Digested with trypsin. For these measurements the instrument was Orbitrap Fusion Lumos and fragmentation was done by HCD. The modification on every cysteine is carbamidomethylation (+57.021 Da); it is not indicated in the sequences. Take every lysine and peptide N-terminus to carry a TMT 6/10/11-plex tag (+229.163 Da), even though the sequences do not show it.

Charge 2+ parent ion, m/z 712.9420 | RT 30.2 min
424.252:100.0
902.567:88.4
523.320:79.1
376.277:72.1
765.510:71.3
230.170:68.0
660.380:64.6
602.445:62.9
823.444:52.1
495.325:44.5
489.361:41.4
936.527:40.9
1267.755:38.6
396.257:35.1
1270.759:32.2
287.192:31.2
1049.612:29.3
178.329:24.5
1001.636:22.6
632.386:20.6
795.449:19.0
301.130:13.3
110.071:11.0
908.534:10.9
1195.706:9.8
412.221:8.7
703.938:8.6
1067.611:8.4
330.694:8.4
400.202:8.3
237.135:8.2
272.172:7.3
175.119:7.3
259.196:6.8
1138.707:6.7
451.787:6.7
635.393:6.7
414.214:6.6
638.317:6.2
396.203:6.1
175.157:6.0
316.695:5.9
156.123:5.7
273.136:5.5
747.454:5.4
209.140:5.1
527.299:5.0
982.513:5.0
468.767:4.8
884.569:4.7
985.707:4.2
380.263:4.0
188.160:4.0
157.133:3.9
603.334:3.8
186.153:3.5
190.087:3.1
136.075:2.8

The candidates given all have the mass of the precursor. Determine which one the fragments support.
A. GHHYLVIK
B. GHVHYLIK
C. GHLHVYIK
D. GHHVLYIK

The answer is B. Looking at matched b and y ions, we get 9 for A, 18 for B, 9 for C and 12 for D.

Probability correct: 99%
Assignments:
| m/z | ion |
|---|---|
| 424.252 | b2 |
| 902.567 | y5 |
| 523.320 | b3 |
| 376.277 | y1 |
| 765.510 | y4 |
| 230.170 | cleaved tag |
| 660.380 | b4 |
| 602.445 | y3 |
| 823.444 | b5 |
| 495.325 | a3 |
| 489.361 | y2 |
| 936.527 | b6 |
| 396.257 | a2 |
| 287.192 | b1 |
| 1049.612 | b7 |
| 1001.636 | y6 |
| 632.386 | a4 |
| 795.449 | a5 |
| 301.130 | internal-HY |
| 110.071 | immonium H |
| 908.534 | a6 |
| 412.221 | b5^2+ |
| 703.938 | precursor-18^2+ |
| 330.694 | b4^2+ |
| 400.202 | internal-VHY |
| 237.135 | internal-HV |
| 259.196 | a1 |
| 1138.707 | y7 |
| 451.787 | y5^2+ |
| 414.214 | internal-HYL |
| 273.136 | internal-HY-28 |
| 209.140 | internal-HV-28 |
| 527.299 | internal-HYLI |
| 468.767 | b6^2+ |
| 136.075 | immonium Y |